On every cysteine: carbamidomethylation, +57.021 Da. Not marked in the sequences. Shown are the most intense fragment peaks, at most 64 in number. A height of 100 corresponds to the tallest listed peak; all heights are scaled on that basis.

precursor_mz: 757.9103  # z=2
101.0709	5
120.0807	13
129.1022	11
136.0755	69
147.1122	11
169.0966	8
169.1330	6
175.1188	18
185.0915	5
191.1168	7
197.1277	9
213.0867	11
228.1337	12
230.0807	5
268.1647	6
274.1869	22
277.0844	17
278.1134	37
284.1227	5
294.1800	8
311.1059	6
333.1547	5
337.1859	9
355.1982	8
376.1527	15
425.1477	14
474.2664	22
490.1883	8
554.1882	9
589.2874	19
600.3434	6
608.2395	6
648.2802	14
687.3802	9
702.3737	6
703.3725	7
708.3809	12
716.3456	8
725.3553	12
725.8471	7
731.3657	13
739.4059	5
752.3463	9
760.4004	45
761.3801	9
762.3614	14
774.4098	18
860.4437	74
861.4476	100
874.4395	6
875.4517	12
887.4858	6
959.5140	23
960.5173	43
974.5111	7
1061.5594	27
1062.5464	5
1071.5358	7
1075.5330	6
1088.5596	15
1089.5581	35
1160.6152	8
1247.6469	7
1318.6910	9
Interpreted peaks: {"175.1188": "y1", "600.3434": "y5", "687.3802": "y6", "774.4098": "y7", "887.4858": "y8", "974.5111": "y9", "1061.5594": "y10", "1160.6152": "y11", "1247.6469": "y12", "1318.6910": "y13", "708.3809": "y14 2+", "197.1277": "b2", "268.1647": "b3", "355.1982": "b4", "337.1859": "b4-H2O", "169.1330": "a2"}
Rank 1: VPASVSSISSPITNR
Est. probability: 0.99
Modifications: none
Chemical formula: C64H111N19O23
Calculated monoisotopic mass: 1513.8100 Da
Backbone bonds with an ion: 11 of 14
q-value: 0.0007
Stretches of unproven order: P11-N14
Another precursor seems to contribute: GGYM(+15.99)EVTGLDAEVR, 2+, precursor 756.86. Ions: y2 274.1869, b3 278.1134, b4 425.1477, y4 474.2664, b5 554.1882, y6 702.3737, y8 860.4437, y9 959.5140, y10 1088.5596

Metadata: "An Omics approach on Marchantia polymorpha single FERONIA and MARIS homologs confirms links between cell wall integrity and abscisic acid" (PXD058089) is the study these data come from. The sample was taken from Marchantia polymorpha. Digestion of the proteins employed trypsin. MS2 spectra: HCD, acquired on Q Exactive Plus.